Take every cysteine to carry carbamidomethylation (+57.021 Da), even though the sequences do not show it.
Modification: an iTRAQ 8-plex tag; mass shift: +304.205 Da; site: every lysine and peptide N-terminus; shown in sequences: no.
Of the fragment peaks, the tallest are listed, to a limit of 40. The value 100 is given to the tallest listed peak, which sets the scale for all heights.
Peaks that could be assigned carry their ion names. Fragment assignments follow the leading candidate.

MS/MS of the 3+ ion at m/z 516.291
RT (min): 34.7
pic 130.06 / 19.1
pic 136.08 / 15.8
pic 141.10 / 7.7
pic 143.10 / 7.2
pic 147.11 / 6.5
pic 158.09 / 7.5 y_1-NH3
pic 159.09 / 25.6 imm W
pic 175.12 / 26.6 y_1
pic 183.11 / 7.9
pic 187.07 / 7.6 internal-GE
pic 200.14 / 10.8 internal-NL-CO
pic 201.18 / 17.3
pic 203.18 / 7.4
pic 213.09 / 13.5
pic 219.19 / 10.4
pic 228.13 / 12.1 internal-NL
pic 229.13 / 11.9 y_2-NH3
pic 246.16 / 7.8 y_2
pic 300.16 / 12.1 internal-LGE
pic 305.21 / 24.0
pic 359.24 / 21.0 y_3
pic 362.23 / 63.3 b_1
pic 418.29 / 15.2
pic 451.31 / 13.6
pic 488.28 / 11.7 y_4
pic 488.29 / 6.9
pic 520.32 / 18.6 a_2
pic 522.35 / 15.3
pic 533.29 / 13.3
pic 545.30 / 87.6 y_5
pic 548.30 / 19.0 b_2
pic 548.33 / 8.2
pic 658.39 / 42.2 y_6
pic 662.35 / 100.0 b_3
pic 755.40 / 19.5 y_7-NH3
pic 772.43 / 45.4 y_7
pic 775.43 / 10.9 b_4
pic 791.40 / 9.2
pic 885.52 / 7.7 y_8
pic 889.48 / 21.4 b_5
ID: GWNLNLGELAR [0.99]
Modified residues: only the fixed ones
Molecular formula: C62[13C]7H111N20[15N]O19
Calculated monoisotopic mass: 1545.8570 Da
Share of listed intensity explained: 73%
Bonds covered: 10 of 10
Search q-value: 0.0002
Precursor neutral mass: 1545.851 Da

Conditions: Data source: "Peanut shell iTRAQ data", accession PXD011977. The sample under study is from Arachis hypogaea. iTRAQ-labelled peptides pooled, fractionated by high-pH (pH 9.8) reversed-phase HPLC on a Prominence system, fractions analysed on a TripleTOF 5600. Sample conditions: run type: fraction series; material: shell; extract: high-pH reversed-phase peptide fraction; itraq channels: mixed treatment conditions. Enzymatic digestion was performed using trypsin. The experiment used TripleTOF 5600 as its mass spectrometer.